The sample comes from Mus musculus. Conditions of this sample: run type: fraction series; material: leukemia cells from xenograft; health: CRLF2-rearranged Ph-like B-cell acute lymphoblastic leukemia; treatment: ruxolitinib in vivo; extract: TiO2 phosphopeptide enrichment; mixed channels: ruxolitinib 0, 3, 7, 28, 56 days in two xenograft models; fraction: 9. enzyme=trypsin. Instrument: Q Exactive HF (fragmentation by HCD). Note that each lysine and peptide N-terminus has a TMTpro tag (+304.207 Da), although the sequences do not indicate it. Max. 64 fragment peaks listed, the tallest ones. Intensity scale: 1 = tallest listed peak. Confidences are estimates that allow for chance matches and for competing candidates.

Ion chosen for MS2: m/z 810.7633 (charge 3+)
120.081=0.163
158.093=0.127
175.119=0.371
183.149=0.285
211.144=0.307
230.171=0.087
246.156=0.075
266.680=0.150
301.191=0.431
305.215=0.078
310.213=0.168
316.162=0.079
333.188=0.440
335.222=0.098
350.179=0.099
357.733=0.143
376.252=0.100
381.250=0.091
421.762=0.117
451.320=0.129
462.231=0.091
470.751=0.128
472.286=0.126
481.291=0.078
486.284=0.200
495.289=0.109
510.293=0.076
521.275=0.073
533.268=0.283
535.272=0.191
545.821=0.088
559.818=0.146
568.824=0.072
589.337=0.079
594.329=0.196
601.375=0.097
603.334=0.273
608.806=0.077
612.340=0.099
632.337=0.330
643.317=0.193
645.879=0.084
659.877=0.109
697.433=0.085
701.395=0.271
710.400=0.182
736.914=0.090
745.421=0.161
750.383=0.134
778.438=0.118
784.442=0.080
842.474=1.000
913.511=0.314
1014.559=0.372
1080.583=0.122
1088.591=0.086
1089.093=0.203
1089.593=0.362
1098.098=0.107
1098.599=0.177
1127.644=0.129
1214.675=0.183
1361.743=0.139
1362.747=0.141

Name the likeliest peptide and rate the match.
  ARS(ph)IQEFSLTAPLVAESAR (prob. 99%)

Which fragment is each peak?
[(842.474, "y8"), (333.188, "y3"), (301.191, "b3-H3PO4^2+"), (1014.559, "y10"), (175.119, "y1"), (632.337, "y6"), (913.511, "y9"), (211.144, "internal PL"), (183.149, "internal PL-CO"), (533.268, "y5"), (603.334, "b8-H3PO4^2+"), (486.284, "b6-H3PO4^2+"), (643.317, "b8-H2O^2+"), (535.272, "b6^2+"), (1214.675, "y12"), (710.400, "b10-H3PO4^2+"), (310.213, "internal PLV"), (120.081, "F immonium"), (745.421, "y7"), (266.680, "b2^2+"), (559.818, "b7-H3PO4^2+"), (357.733, "b4-H3PO4^2+"), (1362.747, "y13 13C"), (1361.743, "y13"), (750.383, "b10-H2O^2+"), (1127.644, "y11"), (470.751, "b5^2+"), (158.093, "y1-NH3"), (421.762, "b5-H3PO4^2+"), (659.877, "b9-H3PO4^2+"), (376.252, "b1"), (350.179, "b3^2+"), (601.375, "b3-H3PO4"), (381.250, "internal APLV"), (462.231, "y4"), (316.162, "y3-NH3"), (305.215, "intact tag"), (608.806, "b7^2+"), (510.293, "internal PLVAE"), (246.156, "y2")]

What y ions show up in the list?
y1, y2, y3, y4, y5, y6, y7, y8, y9, y10, y11, y12 and y13.

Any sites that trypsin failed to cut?
1 in total, after R2.